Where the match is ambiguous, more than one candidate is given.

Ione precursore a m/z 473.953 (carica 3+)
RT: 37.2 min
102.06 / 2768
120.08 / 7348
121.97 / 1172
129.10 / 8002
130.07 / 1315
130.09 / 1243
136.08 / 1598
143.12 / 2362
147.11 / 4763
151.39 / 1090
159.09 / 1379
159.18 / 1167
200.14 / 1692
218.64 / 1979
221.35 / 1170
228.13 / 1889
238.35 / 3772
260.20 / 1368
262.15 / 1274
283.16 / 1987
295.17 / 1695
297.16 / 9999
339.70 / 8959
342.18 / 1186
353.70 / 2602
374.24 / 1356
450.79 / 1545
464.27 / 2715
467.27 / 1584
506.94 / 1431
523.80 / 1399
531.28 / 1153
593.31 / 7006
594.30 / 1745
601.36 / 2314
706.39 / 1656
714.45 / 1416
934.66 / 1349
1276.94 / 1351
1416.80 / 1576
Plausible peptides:
  GIRHEIININLK, very strong, 99%
Modifications: none
Formula: C63H110N20O17
Monoisotopic mass: 1418.8358 Da
Explained intensity: 55%
Protein: Glutathione S-transferase omega-1 (Gsto1, Q9Z339)
Taxon: Rattus norvegicus
Stretches of unproven order: G1-H4
Annotation:
102.06 → Imm-E
129.10 → y1-H2O+
130.09 → y1-NH3+
143.12 → a2+
147.11 → y1+
200.14 → internal IN-CO
228.13 → internal IN
260.20 → y2+
297.16 → b5++
342.18 → internal NIN
353.70 → b6++
374.24 → y3+
464.27 → b4+
467.27 → b8++
523.80 → b9++
593.31 → b5+
601.36 → y5+
706.39 → b6+
714.45 → y6+

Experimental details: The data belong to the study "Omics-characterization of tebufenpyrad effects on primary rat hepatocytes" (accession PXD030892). The biological source of the sample is Rattus norvegicus. Recorded for this sample: treatment: vehicle (DMSO); dose: 0 µM (1% DMSO); time: 24 h. Digested with trypsin. The experiment used Q Exactive as its mass spectrometer.